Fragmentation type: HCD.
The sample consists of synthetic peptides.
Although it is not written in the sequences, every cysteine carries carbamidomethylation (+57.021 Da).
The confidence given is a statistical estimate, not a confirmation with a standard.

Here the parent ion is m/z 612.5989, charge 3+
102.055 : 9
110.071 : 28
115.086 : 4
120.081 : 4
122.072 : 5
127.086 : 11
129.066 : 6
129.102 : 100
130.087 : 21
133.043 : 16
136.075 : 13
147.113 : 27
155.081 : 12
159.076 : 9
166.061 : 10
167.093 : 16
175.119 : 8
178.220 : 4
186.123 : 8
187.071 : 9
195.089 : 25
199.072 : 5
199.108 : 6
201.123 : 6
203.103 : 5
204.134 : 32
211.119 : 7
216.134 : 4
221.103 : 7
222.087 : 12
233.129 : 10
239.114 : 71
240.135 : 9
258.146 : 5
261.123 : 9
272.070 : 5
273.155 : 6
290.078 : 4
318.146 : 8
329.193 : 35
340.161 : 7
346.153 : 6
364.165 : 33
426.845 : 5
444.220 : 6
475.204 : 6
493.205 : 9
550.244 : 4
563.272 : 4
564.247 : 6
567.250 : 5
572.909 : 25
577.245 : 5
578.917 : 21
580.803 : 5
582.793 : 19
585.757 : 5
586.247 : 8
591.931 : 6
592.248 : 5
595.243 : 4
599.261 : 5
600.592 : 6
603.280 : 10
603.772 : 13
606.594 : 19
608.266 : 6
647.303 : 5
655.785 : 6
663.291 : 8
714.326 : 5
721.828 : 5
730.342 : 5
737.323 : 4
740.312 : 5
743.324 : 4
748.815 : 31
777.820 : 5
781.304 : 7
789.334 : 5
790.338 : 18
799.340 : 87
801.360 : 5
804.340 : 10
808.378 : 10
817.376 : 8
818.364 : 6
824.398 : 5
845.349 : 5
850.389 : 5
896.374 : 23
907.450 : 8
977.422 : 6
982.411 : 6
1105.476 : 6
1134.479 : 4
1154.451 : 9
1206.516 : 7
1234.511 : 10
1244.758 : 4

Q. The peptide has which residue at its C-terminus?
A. Lysine (K)

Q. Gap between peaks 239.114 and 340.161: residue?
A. The difference is 101.047, which corresponds to threonine (T), residue mass 101.048.

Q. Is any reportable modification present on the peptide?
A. No, there is none to report.

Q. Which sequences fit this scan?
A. THTGERPFECQECGK
Probability correct: 0.99

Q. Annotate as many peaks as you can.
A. y1-H2O = 129.102 | y13++ = 799.340 | b2 = 239.114 | y3 = 364.165 | y2 = 204.134 | y12++ = 748.815 | immonium H = 110.071 | y1 = 147.113 | y1-NH3 = 130.087 | y14+++ = 578.917 | precursor-H2O+++ = 606.594 | y13-H2O++ = 790.338 | immonium C(cam) = 133.043 | y9 = 1154.451 | immonium E = 102.055 | y4 = 493.205 | b11-H2O++ = 663.291 | y2-H2O = 186.123 | b3 = 340.161 | b2-H2O = 221.103 | y6 = 781.304 | a2 = 211.119 | b10++ = 608.266 | y3-H2O = 346.153 | y10++ = 655.785 | TGER internal = 444.220 | b14++ = 845.349 | b10-H2O++ = 599.261 | immonium F = 120.081